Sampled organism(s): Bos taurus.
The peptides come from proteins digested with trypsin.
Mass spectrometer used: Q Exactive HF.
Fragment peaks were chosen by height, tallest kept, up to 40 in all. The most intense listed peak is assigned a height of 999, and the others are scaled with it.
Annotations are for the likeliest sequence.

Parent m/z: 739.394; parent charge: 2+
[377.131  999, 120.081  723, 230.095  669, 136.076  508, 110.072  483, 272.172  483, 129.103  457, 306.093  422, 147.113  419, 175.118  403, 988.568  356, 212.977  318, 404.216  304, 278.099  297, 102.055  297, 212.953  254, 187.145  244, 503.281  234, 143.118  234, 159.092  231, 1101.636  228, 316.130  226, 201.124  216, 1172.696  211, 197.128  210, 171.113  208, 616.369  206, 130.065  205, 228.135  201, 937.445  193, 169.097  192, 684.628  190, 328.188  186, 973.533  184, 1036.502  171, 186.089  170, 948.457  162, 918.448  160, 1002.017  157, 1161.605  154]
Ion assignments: y1 +K = 147.113, y4 +GEA = 404.216, y5 +V = 503.281, y6 +L = 616.369, y10 = 988.568, y11 +L = 1101.636, y12 +A = 1172.696, b2 +C(pam)M = 306.093, b3 +A = 377.131, y1-H2O = 129.103, y2-NH3 = 201.124, a2 = 278.099, imm. E = 102.055
ID: C(pam)MALSTAILVGEAK
ID confidence: confident
PTMs: propionamide on C1
Calculated monoisotopic mass: 1476.7680 Da
Backbone bonds with an ion: 7 of 13
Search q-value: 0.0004